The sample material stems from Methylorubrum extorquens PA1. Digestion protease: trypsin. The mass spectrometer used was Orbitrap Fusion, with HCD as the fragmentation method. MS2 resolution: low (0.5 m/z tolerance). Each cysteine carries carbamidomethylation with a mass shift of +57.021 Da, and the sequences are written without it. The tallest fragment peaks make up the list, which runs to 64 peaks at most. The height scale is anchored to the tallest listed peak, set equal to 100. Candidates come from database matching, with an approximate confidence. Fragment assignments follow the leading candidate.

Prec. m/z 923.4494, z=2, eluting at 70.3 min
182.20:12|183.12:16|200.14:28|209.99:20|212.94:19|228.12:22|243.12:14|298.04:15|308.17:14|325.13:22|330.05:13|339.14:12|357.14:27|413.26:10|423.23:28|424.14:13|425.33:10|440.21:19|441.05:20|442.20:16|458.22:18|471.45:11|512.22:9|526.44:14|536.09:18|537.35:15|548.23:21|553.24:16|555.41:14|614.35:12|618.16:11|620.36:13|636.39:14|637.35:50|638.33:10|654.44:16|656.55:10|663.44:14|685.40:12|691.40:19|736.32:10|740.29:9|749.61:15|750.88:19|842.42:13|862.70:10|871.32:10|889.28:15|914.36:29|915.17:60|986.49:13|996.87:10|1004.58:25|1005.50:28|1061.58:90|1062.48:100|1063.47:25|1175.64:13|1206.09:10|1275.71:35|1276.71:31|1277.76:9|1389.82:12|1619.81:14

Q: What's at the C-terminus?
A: Arginine, written R.

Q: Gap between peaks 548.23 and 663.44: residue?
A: The residue matching the gap of 115.21 is aspartate (D), residue mass 115.03.

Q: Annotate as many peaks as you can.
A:
y_4	548.23
y_5 +D	663.44
y_8 +PED	1004.58
y_9 +G	1061.58
y_11 +TI	1275.71
b_2 +QV	228.12
b_3 +E	357.14
b_4 +T	458.22
b_8	842.42
b_3-18	339.14
b_4-18	440.21
b_5-18	553.24
b_6-18	654.44
a_2	200.14
parent-18(2+)	914.36
y_11 isotope	1276.71

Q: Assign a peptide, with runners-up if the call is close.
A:
1. QVETITIGPEDDMELR, 0.99

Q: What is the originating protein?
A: PTS fructose transporter subunit IIA (BK022_20445, A0A1S1P2A8), residues 29 to 44.

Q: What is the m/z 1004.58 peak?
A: The peak at m/z 1004.58 is assigned to y_8, which represents the last 8 residues (PEDDMELR), charge 1+.